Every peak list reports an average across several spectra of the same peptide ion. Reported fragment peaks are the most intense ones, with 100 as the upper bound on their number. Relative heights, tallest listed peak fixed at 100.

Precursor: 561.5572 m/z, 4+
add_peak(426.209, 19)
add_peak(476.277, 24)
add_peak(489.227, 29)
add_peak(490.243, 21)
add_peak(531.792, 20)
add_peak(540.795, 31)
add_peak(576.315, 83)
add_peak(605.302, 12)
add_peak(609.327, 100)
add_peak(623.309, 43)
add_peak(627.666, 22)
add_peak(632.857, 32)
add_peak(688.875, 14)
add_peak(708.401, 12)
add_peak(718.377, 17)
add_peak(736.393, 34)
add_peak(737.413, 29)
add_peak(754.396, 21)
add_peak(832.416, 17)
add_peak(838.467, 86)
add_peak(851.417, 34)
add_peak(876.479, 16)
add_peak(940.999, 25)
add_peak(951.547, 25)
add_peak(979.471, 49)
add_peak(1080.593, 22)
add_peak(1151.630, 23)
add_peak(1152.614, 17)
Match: FSKPYIDQIAEITKPHVEK (high, 99%)
Modifications: none
Elemental formula: C104H163N25O30
Matched intensity: 93%
Ions assigned: 609.33 is y5, 737.41 is y6, 838.47 is y7, 951.55 is y8, 476.28 is y8(2+), 1080.59 is y9, 540.80 is y9(2+), 1151.63 is y10, 576.32 is y10(2+), 632.86 is y11(2+), 754.40 is y13(2+), 941.00 is y16(2+), 627.67 is y16(3+), 623.31 is b5, 736.39 is b6, 851.42 is b7, 426.21 is b7(2+), 979.47 is b8, 490.24 is b8(2+), 531.79 is y9-18(2+), 605.30 is b5-18, 718.38 is b6-18, 708.40 is a6, 489.23 is int(PYID)

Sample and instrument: Origin (species): Zea mays. Fragmentation used: CID.